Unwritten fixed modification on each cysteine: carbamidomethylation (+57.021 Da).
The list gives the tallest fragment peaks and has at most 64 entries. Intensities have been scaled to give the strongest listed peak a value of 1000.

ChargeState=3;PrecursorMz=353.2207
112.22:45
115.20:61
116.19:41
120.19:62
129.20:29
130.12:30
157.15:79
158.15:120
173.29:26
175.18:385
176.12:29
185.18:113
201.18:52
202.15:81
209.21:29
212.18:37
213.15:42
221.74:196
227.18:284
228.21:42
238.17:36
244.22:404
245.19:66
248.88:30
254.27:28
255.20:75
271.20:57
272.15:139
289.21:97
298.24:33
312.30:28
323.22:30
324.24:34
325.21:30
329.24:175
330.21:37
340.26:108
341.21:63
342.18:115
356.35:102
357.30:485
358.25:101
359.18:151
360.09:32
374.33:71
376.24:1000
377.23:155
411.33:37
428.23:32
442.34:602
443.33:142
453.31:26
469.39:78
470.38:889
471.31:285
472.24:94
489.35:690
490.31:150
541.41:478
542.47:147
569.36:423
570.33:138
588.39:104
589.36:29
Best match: SRLIVISNR (very strong, 99%)
Mods: none; Error: -0.1 ppm; Intensity explained: 69%; Measured neutral mass: 1056.640 Da; Order not shown by the fragments: S1-R2
Identified fragments: {"157.15": "y1-H2O", "158.15": "y1-NH3", "175.18": "y1", "244.22": "b2", "271.20": "y2-H2O", "272.15": "y2-NH3", "289.21": "y2", "329.24": "a3", "340.26": "b3-NH3", "342.18": "b6^2 or y6-H2O^2", "357.30": "b3", "359.18": "y3-NH3", "360.09": "y3-NH3 isotope", "376.24": "y3", "377.23": "y3 isotope", "442.34": "b8^2", "470.38": "b4", "471.31": "b4 isotope", "489.35": "y4", "490.31": "y4 isotope", "569.36": "b5", "570.33": "b5 isotope", "588.39": "y5", "589.36": "y5 isotope"}

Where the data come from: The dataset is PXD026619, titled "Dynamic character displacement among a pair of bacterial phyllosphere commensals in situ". Species in the dataset: Rhizobium sp. Leaf68 and Sphingomonas sp. Leaf257. Protease used: trypsin. Fragment spectra were generated by HCD and measured on Orbitrap Fusion. Fragment masses are of low resolution, good to about 0.5 m/z.